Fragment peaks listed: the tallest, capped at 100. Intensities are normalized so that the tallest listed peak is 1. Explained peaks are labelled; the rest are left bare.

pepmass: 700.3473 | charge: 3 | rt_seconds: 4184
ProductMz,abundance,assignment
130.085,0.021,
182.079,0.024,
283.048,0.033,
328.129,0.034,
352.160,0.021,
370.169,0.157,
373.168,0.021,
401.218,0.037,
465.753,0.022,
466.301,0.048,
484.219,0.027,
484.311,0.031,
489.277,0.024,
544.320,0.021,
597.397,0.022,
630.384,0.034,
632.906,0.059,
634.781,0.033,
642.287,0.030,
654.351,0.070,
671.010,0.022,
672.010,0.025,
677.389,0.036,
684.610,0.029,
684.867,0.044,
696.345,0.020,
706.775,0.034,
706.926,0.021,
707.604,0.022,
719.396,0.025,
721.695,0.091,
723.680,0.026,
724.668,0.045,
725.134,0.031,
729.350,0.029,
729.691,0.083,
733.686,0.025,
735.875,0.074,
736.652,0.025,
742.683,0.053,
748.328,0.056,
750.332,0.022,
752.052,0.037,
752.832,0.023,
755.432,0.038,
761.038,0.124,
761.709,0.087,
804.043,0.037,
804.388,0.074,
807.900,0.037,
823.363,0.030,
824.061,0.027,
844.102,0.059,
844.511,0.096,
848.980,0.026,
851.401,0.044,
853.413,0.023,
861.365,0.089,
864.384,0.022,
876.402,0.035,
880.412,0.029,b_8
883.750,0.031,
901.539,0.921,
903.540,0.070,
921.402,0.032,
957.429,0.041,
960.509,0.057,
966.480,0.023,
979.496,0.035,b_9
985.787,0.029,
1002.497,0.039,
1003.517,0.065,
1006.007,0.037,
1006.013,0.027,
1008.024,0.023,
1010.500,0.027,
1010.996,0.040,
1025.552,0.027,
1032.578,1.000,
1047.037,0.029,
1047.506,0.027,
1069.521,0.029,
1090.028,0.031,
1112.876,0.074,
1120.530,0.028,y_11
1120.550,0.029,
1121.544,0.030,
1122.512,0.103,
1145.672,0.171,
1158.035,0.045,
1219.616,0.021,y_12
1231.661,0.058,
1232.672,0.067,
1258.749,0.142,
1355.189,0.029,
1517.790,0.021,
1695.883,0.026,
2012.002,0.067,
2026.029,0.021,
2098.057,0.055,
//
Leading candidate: MNYSITAVVGNEDGFVGLGR
Confidence: low

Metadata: Taxon: Cuniculiplasma divulgatum. Cells bead-beaten in ammonium bicarbonate with protease inhibitors; RapiGest denaturation, DTT/iodoacetamide, overnight trypsin digestion; glycophosphorylase B standard spiked; nanoACQUITY UPLC with SYNAPT G2-Si label-free quantification. The sample: strain: S5 (JCM 30642T); material: cells; medium: modified DSMZ medium 88. The digesting enzyme was trypsin.